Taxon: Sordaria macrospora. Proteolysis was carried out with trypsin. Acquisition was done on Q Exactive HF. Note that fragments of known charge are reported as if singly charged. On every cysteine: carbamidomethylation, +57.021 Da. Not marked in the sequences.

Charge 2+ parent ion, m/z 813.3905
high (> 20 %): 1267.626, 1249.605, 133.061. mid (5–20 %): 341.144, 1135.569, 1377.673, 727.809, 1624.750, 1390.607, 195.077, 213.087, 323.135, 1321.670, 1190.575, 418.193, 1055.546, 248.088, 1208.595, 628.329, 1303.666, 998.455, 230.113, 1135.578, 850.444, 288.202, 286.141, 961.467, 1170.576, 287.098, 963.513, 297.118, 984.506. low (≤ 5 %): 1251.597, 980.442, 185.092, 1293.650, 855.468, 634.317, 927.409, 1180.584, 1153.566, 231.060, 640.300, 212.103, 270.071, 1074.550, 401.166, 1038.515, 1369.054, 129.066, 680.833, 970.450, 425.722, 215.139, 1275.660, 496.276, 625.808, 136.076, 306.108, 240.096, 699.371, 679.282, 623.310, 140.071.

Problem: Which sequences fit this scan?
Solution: ETQPDAERAPLLGDN
Probability correct: 0.99
Competing matches: n/a

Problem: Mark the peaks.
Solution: y1 = 133.061, internal TQ-H2O = 212.103, b2-H2O = 213.087, internal TQ = 230.113, y2-NH3 = 231.060, y2 = 248.088, internal LGD = 286.141, y3-H2O = 287.098, b3-H2O = 341.144, y4-NH3 = 401.166, y4 = 418.193, internal PLLGD = 496.276, y12-NH3++ = 625.808, y6 = 628.329, y12++ = 634.317, internal PDAERA = 640.300, y7 = 699.371, y8 = 855.468, b8 = 927.409, b9-H2O = 980.442, y9 = 984.506, b9 = 998.455, y10-NH3 = 1038.515, y10 = 1055.546, y11 = 1170.576, b11-H2O = 1190.575, b11 = 1208.595, y12-H2O = 1249.605, y12 = 1267.626, b12-H2O = 1303.666, b12 = 1321.670, y13-H2O = 1377.673

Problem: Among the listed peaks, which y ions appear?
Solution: y1, y2, y4, y6, y7, y8, y9, y10, y11 and y12.

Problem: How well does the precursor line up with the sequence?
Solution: Against the calculated m/z of 813.3919, the error is -1.7 ppm.

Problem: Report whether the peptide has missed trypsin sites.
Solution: 1 in total, after R8.

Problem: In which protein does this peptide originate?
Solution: ATP synthase F0 (SMACR_00759, A0A8S8ZV72), residues 275 to 289.